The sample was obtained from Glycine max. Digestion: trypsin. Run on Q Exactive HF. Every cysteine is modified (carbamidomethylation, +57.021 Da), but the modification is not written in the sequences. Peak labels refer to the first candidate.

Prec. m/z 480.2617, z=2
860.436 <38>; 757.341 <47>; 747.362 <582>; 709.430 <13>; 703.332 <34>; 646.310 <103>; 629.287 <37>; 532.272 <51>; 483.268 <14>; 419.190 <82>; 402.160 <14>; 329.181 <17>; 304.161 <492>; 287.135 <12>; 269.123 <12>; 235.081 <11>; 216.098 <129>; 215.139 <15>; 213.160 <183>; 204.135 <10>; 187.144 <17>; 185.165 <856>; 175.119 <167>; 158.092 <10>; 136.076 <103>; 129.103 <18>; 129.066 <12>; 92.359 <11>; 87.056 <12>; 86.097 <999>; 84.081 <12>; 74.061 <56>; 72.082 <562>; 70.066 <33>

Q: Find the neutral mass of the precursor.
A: First m/z − 1.00728, then × 2: 958.509 Da.

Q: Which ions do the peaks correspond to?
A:
mz,ion
175.12,y1+
304.16,y2+
419.19,y3+
532.27,y4+
646.31,y5+
747.36,y6+
213.16,b2+
158.09,y1-NH3+
287.14,y2-NH3+
402.16,y3-NH3+
629.29,y5-NH3+
185.17,a2+
187.14,internal-IT-CO
215.14,internal-IT
216.10,internal-TN
329.18,internal-ITN
72.08,imm. V
74.06,imm. T
86.10,imm. L/I
87.06,imm. N

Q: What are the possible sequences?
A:
1. VITNIDER | near certain